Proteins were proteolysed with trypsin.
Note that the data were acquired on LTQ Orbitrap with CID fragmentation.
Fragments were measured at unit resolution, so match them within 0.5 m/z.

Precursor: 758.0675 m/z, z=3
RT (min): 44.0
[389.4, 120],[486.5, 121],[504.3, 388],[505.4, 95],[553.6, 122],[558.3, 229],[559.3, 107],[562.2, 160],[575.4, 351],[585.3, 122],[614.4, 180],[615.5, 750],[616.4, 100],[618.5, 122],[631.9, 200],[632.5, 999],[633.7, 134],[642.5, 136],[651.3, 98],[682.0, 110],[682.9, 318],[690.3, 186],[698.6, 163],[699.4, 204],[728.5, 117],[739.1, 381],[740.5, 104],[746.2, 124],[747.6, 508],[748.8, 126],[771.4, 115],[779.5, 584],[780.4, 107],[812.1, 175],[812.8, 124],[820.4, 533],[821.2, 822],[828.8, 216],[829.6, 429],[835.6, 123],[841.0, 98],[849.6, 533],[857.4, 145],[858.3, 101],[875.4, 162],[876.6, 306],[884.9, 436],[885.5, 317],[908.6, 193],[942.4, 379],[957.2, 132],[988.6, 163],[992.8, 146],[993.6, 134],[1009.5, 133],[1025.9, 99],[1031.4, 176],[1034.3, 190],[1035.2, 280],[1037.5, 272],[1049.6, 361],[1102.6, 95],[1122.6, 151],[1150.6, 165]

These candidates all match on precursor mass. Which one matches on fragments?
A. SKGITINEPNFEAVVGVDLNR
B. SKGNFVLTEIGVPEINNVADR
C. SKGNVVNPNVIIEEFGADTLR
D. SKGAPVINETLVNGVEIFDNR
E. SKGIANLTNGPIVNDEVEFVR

C - SKGNVVNPNVIIEEFGADTLR. Matched b and y ion counts: 6 for A, 5 for B, 25 for C, 3 for D and 9 for E.

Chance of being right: 0.99
Matched peaks:
389.4,y3
504.3,y4
558.3,y5-NH3
559.3,y5-NH3 M+1
562.2,b11(2+)
575.4,y5
585.3,b6
618.5,b12(2+)
632.5,y11(2+)
682.0,y12(2+)
682.9,b13(2+)
699.4,b7
739.1,y13(2+)
747.6,b14(2+)
779.5,y7
780.4,y7 M+1
821.2,b15(2+)
849.6,b16(2+)
884.9,b17(2+)
908.6,y8
942.4,b18(2+)
1037.5,y9
1049.6,b20(2+)
1122.6,b11
1150.6,y10